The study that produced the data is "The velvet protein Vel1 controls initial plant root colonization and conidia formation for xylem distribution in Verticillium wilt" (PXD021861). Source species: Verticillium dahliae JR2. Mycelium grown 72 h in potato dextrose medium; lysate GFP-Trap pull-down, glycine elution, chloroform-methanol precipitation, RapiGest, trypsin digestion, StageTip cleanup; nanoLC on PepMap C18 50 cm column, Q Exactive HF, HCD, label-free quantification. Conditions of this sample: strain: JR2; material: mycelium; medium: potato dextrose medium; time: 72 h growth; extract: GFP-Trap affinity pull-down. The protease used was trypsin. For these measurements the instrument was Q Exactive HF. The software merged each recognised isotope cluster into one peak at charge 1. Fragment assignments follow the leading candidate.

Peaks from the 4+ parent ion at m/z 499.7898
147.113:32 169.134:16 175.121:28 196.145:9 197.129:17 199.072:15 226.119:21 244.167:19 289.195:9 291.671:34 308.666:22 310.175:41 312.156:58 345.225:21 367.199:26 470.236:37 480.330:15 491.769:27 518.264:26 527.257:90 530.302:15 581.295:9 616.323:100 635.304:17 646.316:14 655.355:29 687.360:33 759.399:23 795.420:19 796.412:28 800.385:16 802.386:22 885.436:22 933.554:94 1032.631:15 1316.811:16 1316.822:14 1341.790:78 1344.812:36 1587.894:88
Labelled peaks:
- y1, 147.113
- y2, 310.175
- y11, 1341.790
- b4, 527.257
- b5, 655.355
- b11, 1344.812
- b13, 1587.894
- y5-NH3, 635.304
- a11, 1316.822
- PLRL internal, 480.330
Rank 1: [Carbamidomethyl]-RPTDKPLRLPLQDVYK, 35%; else something else, 65%
Precursor neutral mass: 1995.130 Da